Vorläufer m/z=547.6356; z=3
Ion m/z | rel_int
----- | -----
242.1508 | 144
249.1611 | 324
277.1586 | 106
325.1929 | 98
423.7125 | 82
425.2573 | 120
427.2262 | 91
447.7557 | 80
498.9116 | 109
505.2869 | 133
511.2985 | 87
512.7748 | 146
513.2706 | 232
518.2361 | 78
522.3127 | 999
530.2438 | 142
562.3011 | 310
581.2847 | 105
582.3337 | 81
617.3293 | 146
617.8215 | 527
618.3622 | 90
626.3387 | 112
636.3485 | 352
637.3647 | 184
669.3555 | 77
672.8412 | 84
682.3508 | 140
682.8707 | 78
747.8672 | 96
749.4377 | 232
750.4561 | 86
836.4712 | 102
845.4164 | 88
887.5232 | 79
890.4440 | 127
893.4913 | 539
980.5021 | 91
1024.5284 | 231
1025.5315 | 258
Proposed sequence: YIIQVMGSLNPHLR
P(correct): 99%
Calculated mass: 1639.8868 Da; Error: -1.1 ppm; Backbone bonds with an ion: 10 of 13; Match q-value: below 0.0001; Observed mass: 1639.885 Da; Residues the ladder does not order: Y1-I2, H12-R14
Peak annotations: 242.15: IQ internal, 249.16: a2, 277.16: b2, 425.26: y3, 505.29: y4-NH3, 512.77: y9^2, 522.31: y4, 562.30: y10^2, 617.33: y11-H2O^2, 617.82: y11-NH3^2, 626.34: y11^2, 636.35: y5, 682.87: y12^2, 749.44: y6, 836.47: y7, 893.49: y8, 1024.53: y9, 1025.53: y9 13C

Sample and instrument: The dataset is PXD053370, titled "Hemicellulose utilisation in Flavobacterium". The sample was prepared from Flavobacterium sp. F52. The sample: material: whole cells; medium: minimal A medium with glucose. Peptides were generated by digestion with trypsin. Recorded on Orbitrap Fusion.